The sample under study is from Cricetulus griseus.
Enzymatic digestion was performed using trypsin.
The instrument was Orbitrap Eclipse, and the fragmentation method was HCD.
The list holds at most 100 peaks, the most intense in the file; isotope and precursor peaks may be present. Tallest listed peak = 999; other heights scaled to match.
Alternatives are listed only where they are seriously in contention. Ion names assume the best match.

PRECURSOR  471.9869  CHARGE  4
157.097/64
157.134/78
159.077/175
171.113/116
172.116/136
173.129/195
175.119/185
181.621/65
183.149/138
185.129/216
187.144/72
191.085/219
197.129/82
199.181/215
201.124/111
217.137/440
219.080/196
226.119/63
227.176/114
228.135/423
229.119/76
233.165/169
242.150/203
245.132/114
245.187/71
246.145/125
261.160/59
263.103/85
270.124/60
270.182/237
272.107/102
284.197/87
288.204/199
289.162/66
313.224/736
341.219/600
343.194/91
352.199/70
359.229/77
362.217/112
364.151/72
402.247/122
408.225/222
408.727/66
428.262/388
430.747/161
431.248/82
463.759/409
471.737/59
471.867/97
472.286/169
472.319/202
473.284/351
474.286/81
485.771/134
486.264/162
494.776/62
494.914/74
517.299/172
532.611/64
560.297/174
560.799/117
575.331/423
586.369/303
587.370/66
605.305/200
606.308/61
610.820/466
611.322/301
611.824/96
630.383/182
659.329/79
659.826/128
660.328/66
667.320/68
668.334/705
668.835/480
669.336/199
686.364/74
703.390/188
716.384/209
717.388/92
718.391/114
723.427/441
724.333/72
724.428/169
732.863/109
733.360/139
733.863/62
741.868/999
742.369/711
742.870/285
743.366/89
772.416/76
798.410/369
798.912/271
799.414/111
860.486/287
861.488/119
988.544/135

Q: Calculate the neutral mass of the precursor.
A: 1883.918 Da. Working: subtract the proton mass 1.00728 from the m/z, then multiply by 4.

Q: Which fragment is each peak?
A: 159.077 b2, 175.119 y1, 272.107 b3-H2O, 289.162 y2, 362.217 y6++, 364.151 FDT internal, 402.247 y3, 430.747 y7++, 431.248 y7++ isotope, 486.264 y8-NH3++, 494.776 y8++, 494.914 y12+++, 532.611 y13+++, 560.297 y9++, 560.799 y9++ isotope, 586.369 y5, 587.370 y5 isotope, 605.305 y15+++, 610.820 y10++, 611.322 y10++ isotope, 611.824 y10++ 2nd isotope, 659.329 y11-H2O++, 659.826 y11-NH3++, 660.328 y11-NH3++ isotope, 668.334 y11++, 668.835 y11++ isotope, 669.336 y11++ 2nd isotope, 723.427 y6, 724.428 y6 isotope, 732.863 y12-H2O++, 733.360 y12-NH3++, 733.863 y12-NH3++ isotope, 741.868 y12++, 742.369 y12++ isotope, 742.870 y12++ 2nd isotope, 743.366 y12++ 3rd isotope, 798.410 y13++, 798.912 y13++ isotope, 799.414 y13++ 2nd isotope, 860.486 y7, 861.488 y7 isotope, 988.544 y8

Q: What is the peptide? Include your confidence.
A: ASMLFDTMQHHLALNR
ID confidence: high, 99%
Also possible: none in contention

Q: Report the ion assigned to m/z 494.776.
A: The ion y8++ gives the peak at m/z 494.776; it corresponds to the last 8 residues (QHHLALNR), charge 2+.